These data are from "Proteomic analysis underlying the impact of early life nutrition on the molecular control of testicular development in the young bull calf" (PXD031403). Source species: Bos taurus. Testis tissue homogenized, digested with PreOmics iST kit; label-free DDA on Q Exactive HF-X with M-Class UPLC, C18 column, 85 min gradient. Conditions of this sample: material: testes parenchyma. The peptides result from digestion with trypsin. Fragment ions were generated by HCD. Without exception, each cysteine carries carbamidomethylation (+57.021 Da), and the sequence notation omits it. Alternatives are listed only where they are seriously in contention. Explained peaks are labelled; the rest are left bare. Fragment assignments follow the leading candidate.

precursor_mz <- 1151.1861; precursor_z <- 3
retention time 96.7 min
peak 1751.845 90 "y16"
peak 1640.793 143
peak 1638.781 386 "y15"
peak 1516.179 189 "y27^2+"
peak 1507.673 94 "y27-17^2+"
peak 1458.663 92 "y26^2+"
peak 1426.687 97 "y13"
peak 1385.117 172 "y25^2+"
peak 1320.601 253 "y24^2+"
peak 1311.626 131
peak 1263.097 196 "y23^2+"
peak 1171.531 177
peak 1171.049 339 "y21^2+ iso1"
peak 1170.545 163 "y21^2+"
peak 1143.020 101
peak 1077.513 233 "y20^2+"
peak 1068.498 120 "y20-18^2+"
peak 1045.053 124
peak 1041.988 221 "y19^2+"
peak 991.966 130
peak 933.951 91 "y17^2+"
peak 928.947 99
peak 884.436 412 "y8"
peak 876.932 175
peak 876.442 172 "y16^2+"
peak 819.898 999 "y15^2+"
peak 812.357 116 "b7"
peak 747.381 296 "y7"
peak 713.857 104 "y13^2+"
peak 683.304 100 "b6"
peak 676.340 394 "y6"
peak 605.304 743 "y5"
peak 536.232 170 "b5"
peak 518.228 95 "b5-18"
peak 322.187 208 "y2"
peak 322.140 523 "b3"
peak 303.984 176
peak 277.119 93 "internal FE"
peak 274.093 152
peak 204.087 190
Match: TGYVDFEN(deam)GQWATDDIPDDLNSIHAAPGEFR
Conf.: very strong
Lower-ranked matches: -
Chemical formula: C152H215N39O54
Calculated monoisotopic mass: 3450.5277 Da
Mass error: +2.6 ppm
Explained intensity: 82%
Bond coverage: 18 of 30
Protein's organism: Bos taurus
Observed mass: 3450.536 Da